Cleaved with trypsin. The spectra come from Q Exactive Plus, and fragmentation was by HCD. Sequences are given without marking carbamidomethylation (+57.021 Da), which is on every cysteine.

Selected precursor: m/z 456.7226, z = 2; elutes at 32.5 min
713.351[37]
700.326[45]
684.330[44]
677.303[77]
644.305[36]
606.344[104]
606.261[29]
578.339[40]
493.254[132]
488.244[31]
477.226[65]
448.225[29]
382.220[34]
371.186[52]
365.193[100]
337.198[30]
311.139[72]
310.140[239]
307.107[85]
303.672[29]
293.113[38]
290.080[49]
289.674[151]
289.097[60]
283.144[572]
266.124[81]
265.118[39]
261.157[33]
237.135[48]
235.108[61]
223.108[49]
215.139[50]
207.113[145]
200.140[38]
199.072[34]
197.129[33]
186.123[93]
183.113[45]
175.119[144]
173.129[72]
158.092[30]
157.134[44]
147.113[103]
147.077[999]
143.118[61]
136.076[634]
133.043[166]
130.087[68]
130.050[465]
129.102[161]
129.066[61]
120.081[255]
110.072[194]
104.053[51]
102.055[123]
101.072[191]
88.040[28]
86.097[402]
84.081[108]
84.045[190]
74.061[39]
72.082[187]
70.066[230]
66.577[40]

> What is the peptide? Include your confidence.
GAVHQLCQ
Confidence: 0.98

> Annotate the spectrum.
72.08 (V immonium), 84.05 (Q-NH3 immonium), 86.10 (L/I immonium), 101.07 (a2), 110.07 (H immonium), 129.07 (b2), 130.05 (y1-NH3), 133.04 (C(cam) immonium), 147.08 (y1), 200.14 (a3), 289.10 (y2-H2O), 290.08 (y2-NH3), 303.67 (b6^2), 307.11 (y2), 337.20 (a4), 365.19 (b4), 493.25 (b5)